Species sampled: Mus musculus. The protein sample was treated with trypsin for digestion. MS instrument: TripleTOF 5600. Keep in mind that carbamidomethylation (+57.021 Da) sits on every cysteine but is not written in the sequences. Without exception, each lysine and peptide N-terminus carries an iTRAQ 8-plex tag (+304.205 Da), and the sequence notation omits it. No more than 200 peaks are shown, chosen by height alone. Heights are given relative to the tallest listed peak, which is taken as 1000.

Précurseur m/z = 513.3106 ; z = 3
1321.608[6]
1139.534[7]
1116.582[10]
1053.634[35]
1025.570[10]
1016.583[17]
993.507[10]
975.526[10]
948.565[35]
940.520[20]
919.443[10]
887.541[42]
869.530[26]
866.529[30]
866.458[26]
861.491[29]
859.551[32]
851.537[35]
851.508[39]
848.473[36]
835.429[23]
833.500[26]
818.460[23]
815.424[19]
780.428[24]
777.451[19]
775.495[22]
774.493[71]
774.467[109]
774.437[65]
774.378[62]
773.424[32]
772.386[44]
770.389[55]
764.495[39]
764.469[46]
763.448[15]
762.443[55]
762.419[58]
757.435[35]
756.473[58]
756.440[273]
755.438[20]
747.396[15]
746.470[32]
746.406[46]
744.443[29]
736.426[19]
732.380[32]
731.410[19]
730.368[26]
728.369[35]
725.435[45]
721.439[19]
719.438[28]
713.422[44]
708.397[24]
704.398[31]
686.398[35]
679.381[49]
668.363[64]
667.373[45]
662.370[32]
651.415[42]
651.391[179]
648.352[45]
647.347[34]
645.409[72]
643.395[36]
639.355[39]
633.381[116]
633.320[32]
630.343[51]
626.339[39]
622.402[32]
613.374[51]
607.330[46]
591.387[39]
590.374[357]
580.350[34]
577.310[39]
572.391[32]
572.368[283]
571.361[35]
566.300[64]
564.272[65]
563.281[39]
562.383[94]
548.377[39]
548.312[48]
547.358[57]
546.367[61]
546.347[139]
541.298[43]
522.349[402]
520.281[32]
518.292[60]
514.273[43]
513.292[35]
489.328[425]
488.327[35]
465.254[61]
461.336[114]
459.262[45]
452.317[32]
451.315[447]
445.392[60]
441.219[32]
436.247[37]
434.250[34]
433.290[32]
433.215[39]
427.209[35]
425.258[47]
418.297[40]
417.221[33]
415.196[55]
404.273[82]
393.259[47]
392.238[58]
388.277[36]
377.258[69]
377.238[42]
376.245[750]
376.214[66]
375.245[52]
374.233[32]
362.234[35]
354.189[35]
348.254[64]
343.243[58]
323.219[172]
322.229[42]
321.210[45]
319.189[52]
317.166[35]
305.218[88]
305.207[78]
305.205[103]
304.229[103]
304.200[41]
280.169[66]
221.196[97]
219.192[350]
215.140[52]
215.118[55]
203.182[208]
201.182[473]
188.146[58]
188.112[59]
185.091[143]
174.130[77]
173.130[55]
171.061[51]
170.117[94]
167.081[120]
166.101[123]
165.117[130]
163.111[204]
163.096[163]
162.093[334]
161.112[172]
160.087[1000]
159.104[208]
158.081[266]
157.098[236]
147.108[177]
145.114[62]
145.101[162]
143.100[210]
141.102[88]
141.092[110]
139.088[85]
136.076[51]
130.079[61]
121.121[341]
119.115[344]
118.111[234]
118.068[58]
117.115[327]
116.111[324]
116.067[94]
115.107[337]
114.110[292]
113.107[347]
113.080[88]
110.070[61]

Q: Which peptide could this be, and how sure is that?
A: ALTPSIEAK
Confidence: 90%
Competing matches: none

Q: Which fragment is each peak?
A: tag reporter = 113.11, tag reporter = 114.11, tag reporter = 115.11, tag reporter = 116.11, tag reporter = 117.12, tag reporter = 118.11, tag reporter = 119.12, tag reporter = 121.12, cleaved tag = 305.21, a1 = 348.25, b1 = 376.25, y1 = 451.32, y1 isotope = 452.32, a2 = 461.34, b2 = 489.33, y2 = 522.35, a3 = 562.38, b3-H2O = 572.37, b3 = 590.37, y3-H2O = 633.38, y3 = 651.39, y4-H2O = 746.47, b5-H2O = 756.44, y4 = 764.47, b5 = 774.47, y5-H2O = 833.50, y5 = 851.51, a6 = 859.55, b6-H2O = 869.53, b6 = 887.54, y6 = 948.57, b7 = 1016.58

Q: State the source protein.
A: Ataxin-2 (Atxn2, O70305), residues 708 to 716.

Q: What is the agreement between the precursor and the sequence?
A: Error in ppm: -15.4 (calculated m/z 513.3185).

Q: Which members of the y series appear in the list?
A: y1, y2, y3, y4, y5 and y6.